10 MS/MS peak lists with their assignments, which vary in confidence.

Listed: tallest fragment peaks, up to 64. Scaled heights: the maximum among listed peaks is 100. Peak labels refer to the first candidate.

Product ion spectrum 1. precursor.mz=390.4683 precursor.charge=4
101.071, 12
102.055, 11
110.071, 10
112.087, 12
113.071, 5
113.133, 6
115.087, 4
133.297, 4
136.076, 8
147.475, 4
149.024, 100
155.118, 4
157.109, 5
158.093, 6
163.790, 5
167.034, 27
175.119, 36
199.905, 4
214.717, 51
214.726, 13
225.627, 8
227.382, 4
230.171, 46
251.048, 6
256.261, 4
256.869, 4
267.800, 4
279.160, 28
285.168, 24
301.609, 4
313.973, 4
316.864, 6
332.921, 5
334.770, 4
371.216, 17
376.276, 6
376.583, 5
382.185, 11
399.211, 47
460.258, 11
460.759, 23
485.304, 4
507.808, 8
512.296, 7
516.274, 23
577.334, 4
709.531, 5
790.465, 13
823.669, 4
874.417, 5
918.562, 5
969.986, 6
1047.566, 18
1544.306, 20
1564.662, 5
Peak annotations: 101.07 is imm Q | 102.06 is imm E | 112.09 is imm R-NH3 | 157.11 is y1-H2O | 158.09 is y1-NH3 | 175.12 is y1 | 230.17 is cleaved tag | 285.17 is b2 | 371.22 is a3 | 382.19 is b3-NH3 | 399.21 is b3 | 460.26 is y5²⁺ | 512.30 is b4 | 790.47 is y4 | 1047.57 is y6
Sequence: RQNLQEEK(+229.16)ER [0.99]
Mass error: +1.0 ppm
Share of listed intensity explained: 38%
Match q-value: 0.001
Source protein: FAS-associated factor 2 (FAF2, Q96CS3)
Protein positions: 336-345
Neutral mass: 1557.844 Da

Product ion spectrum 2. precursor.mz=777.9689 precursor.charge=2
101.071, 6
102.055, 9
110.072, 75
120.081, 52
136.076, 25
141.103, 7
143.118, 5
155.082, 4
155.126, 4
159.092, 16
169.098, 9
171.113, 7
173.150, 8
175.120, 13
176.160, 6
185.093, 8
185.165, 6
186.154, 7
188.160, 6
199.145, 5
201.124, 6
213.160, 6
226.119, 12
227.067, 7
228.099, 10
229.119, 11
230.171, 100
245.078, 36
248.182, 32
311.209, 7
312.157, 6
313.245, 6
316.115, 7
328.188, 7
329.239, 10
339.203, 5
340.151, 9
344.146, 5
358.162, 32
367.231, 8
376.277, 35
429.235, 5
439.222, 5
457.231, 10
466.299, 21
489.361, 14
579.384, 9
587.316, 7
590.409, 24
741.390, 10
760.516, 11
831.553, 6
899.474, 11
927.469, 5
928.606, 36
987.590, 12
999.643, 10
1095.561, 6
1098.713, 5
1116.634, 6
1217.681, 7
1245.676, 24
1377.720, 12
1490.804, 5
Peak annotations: 102.06 is a1 | 226.12 is internal-PAG | 227.07 is b2-H2O | 230.17 is cleaved tag | 245.08 is b2 | 328.19 is internal-DLV | 339.20 is internal-VAPA | 340.15 is b3-H2O | 358.16 is b3 | 376.28 is y1 | 429.24 is a4 | 439.22 is b4-H2O | 457.23 is b4 | 489.36 is y2 | 590.41 is y3 | 760.52 is y5 | 831.55 is y6 | 928.61 is y7 | 999.64 is y8 | 1098.71 is y9
Sequence: EDLVVAPAGITLK(+229.16) [0.99]
Mass error: +0.1 ppm
Share of listed intensity explained: 42%
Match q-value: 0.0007
Source protein: Inosine-5'-monophosphate dehydrogenase 2 (IMPDH2, P12268)
Protein positions: 183-195
Neutral mass: 1553.923 Da

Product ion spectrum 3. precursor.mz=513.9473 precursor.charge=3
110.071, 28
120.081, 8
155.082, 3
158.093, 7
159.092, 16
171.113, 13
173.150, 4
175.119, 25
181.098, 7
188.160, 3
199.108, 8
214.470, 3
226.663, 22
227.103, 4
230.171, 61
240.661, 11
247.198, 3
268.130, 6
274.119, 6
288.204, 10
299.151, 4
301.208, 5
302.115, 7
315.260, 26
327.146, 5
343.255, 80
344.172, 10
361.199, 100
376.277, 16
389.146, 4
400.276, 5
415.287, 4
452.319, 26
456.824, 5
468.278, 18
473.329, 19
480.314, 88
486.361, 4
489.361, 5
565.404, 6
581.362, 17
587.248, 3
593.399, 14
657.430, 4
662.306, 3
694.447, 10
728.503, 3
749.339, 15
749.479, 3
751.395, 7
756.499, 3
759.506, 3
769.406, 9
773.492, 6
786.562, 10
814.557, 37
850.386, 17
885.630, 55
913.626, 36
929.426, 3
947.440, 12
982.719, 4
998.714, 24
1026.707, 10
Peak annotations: 110.07 is imm H | 158.09 is y1-NH3 | 159.09 is imm W | 171.11 is internal-PT-CO | 175.12 is y1 | 181.10 is internal-PT-H2O | 199.11 is internal-PT | 230.17 is cleaved tag | 240.66 is b2²⁺ | 274.12 is internal-SW | 302.12 is internal-WD | 315.26 is a1 | 343.26 is b1 | 344.17 is y2-NH3 | 361.20 is y2 | 389.15 is internal-SWD | 452.32 is a2 | 480.31 is b2 | 565.40 is a3 | 587.25 is internal-PTSWD | 593.40 is b3 | 662.31 is y4 | 749.34 is y5 | 773.49 is b5-H2O | 850.39 is y6 | 929.43 is y7-H2O | 947.44 is y7
Sequence: (+229.16)-LHLPTSWDWR [0.99]
Mass error: +0.2 ppm
Share of listed intensity explained: 61%
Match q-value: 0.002
Source protein: Dipeptidyl peptidase 1 (CTSC, P53634)
Protein positions: 229-238
Neutral mass: 1538.820 Da

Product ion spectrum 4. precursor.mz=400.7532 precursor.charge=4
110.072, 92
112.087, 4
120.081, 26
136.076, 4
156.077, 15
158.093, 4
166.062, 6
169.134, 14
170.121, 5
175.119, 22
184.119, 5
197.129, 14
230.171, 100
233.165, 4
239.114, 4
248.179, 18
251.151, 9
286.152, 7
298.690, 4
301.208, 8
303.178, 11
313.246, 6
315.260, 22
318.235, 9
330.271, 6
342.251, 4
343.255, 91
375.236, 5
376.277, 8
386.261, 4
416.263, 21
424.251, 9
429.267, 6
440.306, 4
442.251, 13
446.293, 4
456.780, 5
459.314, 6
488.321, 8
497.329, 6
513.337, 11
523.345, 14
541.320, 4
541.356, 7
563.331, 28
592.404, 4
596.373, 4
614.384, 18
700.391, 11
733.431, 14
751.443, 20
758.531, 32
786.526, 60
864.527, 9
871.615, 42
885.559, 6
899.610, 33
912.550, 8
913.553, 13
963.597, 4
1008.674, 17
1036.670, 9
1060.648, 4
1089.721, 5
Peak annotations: 110.07 is imm H | 112.09 is imm R-NH3 | 120.08 is imm F | 158.09 is y1-NH3 | 175.12 is y1 | 230.17 is cleaved tag | 286.15 is y2-NH3 | 301.21 is b1 | 303.18 is y2 | 416.26 is y3 | 429.27 is b2 | 563.33 is y4 | 700.39 is y5 | 758.53 is a3 | 786.53 is b3 | 871.62 is a4 | 899.61 is b4 | 1008.67 is a5 | 1036.67 is b5
Sequence: (+229.16)-AQK(+229.16)LHFLQR via the M+1 peak [0.99]
Share of listed intensity explained: 54%
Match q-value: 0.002
Source protein: ATP-dependent RNA helicase DDX54 (DDX54, Q8TDD1)
Protein positions: 836-844
Neutral mass: 1598.984 Da (M+1 peak)

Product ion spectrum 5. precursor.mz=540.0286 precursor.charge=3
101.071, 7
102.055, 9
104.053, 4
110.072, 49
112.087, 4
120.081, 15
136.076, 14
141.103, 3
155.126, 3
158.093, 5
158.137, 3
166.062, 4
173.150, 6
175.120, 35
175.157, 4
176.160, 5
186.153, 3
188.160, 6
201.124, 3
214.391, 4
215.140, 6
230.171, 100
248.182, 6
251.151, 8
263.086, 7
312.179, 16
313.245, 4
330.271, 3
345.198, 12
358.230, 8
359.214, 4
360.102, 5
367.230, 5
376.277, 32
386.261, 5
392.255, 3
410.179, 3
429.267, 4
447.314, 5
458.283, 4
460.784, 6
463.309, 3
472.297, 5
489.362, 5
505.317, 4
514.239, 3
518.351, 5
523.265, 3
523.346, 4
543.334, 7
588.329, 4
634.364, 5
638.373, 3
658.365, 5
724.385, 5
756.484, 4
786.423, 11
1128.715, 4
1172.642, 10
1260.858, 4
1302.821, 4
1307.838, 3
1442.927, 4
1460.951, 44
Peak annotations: 101.07 is imm Q | 230.17 is cleaved tag | 358.23 is b1 | 376.28 is y1 | 429.27 is b2 | 489.36 is y2 | 1128.72 is b6
Sequence: (+229.16)-QALK(+229.16)TQLK(+229.16) via the M+1 peak [0.55]
Neutral mass: 1617.064 Da (M+1 peak)

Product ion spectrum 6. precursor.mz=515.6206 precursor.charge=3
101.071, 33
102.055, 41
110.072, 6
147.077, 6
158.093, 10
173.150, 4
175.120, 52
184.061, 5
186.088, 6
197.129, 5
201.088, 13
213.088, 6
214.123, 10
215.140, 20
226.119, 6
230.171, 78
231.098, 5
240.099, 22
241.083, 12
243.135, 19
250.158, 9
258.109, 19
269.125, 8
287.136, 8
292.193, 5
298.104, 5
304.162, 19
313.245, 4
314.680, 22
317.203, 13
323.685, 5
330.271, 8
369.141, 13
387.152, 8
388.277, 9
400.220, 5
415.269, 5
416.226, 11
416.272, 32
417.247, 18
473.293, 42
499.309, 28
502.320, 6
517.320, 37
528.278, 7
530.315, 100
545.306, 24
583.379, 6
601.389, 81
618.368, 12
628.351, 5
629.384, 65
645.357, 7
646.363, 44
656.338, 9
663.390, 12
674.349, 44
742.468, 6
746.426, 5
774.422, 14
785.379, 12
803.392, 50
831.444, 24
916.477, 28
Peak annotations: 101.07 is imm Q | 102.06 is imm E | 158.09 is y1-NH3 | 175.12 is y1 | 215.14 is internal-LE-CO | 230.17 is cleaved tag | 240.10 is internal-EQ-H2O | 243.14 is internal-LE | 258.11 is internal-EQ | 287.14 is y2-NH3 | 304.16 is y2 | 330.27 is a1 | 369.14 is internal-EEQ-H2O | 387.15 is internal-EEQ | 400.22 is y3-NH3 | 417.25 is y3 | 473.29 is b2 | 502.32 is a3 | 528.28 is y4-NH3 | 530.32 is b3 | 545.31 is y4 | 601.39 is a4 | 629.38 is b4 | 656.34 is y5-H2O | 674.35 is y5 | 742.47 is b5 | 785.38 is y6-H2O | 803.39 is y6 | 916.48 is y7
Sequence: K(+229.16)DGVLEEQIER [0.98]
Mass error: -0.6 ppm
Share of listed intensity explained: 68%
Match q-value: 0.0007
Source protein: Nuclear cap-binding protein subunit 1 (NCBP1, Q09161)
Protein positions: 684-694
Neutral mass: 1543.840 Da

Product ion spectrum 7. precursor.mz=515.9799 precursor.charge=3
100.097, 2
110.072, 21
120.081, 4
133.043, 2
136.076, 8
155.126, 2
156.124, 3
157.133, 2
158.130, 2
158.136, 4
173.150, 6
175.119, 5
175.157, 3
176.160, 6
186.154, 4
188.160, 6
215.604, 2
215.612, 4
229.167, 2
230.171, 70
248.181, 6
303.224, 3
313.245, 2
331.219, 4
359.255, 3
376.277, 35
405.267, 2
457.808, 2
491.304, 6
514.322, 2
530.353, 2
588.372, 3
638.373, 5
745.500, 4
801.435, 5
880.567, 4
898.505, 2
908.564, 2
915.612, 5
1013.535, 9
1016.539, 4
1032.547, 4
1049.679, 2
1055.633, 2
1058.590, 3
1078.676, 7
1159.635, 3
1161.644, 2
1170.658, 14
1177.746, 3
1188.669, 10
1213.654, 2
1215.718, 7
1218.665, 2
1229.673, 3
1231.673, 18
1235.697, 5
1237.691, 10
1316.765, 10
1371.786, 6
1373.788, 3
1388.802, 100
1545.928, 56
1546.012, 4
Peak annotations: 120.08 is imm F | 136.08 is imm Y | 230.17 is cleaved tag | 303.22 is a1 | 331.22 is b1 | 376.28 is y1 | 491.30 is y2 | 638.37 is y3 | 745.50 is b3 | 801.44 is y4 | 880.57 is a4 | 908.56 is b4 | 1055.63 is b5 | 1170.66 is b6 | 1215.72 is y6 | 1545.93 is precursor
Sequence: (+229.16)-TGK(+229.16)YFDK(+229.16) [0.98]
Mass error: +0.5 ppm
Share of listed intensity explained: 42%
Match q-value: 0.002
Source protein: Transketolase (TKT, P29401)
Protein positions: 138-144
Neutral mass: 1544.918 Da

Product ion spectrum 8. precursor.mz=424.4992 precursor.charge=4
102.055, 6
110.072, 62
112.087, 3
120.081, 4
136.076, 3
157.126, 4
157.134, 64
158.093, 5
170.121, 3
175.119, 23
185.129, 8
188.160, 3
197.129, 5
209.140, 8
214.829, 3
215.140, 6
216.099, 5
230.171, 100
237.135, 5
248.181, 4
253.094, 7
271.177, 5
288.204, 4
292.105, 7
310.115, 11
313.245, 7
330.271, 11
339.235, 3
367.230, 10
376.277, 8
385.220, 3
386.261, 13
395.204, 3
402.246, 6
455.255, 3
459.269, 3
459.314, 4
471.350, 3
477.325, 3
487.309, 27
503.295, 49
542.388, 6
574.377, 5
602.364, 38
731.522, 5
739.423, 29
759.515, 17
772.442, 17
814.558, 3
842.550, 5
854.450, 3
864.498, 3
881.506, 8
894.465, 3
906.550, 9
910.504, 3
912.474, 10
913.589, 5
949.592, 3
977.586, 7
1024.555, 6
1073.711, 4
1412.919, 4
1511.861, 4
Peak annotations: 102.06 is imm E | 110.07 is imm H | 112.09 is imm R-NH3 | 157.13 is a2 | 158.09 is y1-NH3 | 175.12 is y1 | 185.13 is b2 | 209.14 is internal-HV-CO | 216.10 is internal-TN | 230.17 is cleaved tag | 237.14 is internal-HV | 253.09 is internal-DH | 271.18 is y2-NH3 | 288.20 is y2 | 310.12 is internal-GDH | 385.22 is y3-NH3 | 402.25 is y3 | 459.31 is internal-K(+229.16)E-CO | 471.35 is internal-IK(+229.16) | 487.31 is internal-K(+229.16)E | 503.30 is y4 | 542.39 is b3 | 602.36 is y5 | 739.42 is y6 | 854.45 is y7 | 1024.56 is y9
Sequence: AIK(+229.16)ELGDHVTNLR [0.99]
Mass error: -0.1 ppm
Share of listed intensity explained: 69%
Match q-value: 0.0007
Source protein: Ferritin heavy chain (FTH1, P02794)
Protein positions: 145-157
Neutral mass: 1693.968 Da

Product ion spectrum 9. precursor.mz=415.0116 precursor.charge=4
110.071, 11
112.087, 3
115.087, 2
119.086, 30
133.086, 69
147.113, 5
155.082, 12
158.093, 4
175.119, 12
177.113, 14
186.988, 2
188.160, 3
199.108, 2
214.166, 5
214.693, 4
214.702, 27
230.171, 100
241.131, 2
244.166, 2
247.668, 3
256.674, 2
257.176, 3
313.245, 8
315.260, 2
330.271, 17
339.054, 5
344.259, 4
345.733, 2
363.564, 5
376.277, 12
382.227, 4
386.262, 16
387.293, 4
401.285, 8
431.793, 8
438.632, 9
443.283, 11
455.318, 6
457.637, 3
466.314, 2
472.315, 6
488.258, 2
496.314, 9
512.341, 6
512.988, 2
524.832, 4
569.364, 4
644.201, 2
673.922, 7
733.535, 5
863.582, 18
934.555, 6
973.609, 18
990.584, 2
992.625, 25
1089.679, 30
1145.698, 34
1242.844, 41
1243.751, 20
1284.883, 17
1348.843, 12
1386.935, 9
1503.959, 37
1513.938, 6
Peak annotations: 155.08 is b2 | 230.17 is cleaved tag | 247.67 is b3-H2O²⁺ | 256.67 is b3²⁺ | 363.56 is y5³⁺ | 376.28 is y1 | 431.79 is y3²⁺ | 496.31 is y4²⁺ | 512.34 is b3 | 569.36 is b4 | 733.54 is y2 | 973.61 is y4-H2O | 1145.70 is y6
Sequence: GPK(+229.16)GPEEK(+229.16)K(+229.16) [0.99]
Mass error: -0.4 ppm
Share of listed intensity explained: 29%
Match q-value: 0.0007
Source protein: Heterogeneous nuclear ribonucleoprotein U (HNRNPU, Q00839)
Protein positions: 487-495
Neutral mass: 1656.017 Da

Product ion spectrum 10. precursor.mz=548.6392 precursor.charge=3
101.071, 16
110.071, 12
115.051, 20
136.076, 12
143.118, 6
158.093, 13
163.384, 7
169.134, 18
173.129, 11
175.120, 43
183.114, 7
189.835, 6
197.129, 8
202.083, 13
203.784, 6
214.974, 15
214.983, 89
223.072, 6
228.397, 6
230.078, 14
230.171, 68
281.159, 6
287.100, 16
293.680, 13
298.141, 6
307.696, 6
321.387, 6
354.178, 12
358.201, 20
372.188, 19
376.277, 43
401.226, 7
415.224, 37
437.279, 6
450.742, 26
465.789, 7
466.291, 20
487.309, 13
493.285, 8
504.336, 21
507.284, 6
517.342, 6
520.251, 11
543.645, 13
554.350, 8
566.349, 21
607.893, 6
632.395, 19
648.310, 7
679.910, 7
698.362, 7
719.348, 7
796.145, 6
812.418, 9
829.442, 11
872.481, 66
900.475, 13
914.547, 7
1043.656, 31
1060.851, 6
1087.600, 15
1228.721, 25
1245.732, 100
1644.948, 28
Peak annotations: 101.07 is imm Q | 115.05 is b2 | 158.09 is y1-NH3 | 175.12 is y1 | 202.08 is a3 | 230.08 is b3 | 230.17 is cleaved tag | 287.10 is b4 | 437.28 is y6²⁺ | 465.79 is y7²⁺ | 1043.66 is y8
Sequence: GGDGINSIGGGQK(+229.16)VR [0.90]
Mass error: +0.2 ppm
Share of listed intensity explained: 22%
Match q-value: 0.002
Source protein: Procollagen-lysine,2-oxoglutarate 5-dioxygenase 2 (PLOD2, O00469)
Protein positions: 77-91
Neutral mass: 1642.896 Da

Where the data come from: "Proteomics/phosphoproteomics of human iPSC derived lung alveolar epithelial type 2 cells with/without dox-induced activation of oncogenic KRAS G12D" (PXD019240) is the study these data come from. Species sampled: Homo sapiens. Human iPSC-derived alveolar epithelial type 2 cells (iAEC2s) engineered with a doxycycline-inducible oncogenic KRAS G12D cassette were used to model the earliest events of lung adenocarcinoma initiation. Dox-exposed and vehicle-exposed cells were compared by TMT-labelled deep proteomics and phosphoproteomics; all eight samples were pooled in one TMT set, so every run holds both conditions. The proteins were cleaved with trypsin. Mass spectrometer used: Q Exactive HF-X. Fragment peaks have been charge-reduced to 1+ wherever their charge could be determined.